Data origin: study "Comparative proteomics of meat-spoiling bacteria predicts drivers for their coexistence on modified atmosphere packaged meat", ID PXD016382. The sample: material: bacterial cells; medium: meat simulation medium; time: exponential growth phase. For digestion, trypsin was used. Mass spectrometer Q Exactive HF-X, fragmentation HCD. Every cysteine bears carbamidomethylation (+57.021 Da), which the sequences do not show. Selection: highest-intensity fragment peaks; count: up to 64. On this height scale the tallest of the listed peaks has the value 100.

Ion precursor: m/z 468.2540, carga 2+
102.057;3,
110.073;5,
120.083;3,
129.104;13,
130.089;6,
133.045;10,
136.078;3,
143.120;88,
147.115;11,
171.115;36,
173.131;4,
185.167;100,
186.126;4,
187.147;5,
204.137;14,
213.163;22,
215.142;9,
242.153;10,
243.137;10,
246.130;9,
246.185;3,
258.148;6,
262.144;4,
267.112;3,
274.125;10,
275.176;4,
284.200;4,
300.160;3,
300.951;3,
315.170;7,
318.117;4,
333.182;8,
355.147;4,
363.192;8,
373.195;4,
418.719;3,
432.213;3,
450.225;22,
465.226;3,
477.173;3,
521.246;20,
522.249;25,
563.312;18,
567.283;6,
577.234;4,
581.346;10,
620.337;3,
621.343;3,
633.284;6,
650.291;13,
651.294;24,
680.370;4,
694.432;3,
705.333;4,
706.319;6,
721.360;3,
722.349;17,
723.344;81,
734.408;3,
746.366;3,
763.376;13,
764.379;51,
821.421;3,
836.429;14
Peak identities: y1-H2O at 129.104, y1-NH3 at 130.089, imm(C(cam)) at 133.045, y1 at 147.115, a2 at 185.167, b2 at 213.163, y2 at 262.144, y3 at 363.192, b3 at 373.195, y7²⁺ at 418.719, y4-H2O at 432.213, y4 at 450.225, y5 at 563.312, y6-H2O at 705.333, y6-NH3 at 706.319, y6 at 723.344, y7 at 836.429
Rank 1: VICLSTDK (0.99)
PTMs: only the fixed ones
Molecular formula: C39H70N10O14S
Calculated mass: 934.4794 Da
Error: +15.0 ppm
Explained intensity: 41%
Bonds covered: 7 of 7
Taxon: Carnobacterium maltaromaticum
Residues the ladder does not order: none
Probable co-eluting peptide: AVLEGMEGK, 2+, precursor 467.24. Ions: b2 at 171.115, y2 at 204.137, b3 at 284.200, y3 at 333.182, y5 at 521.246, y6 at 650.291, y7 at 763.376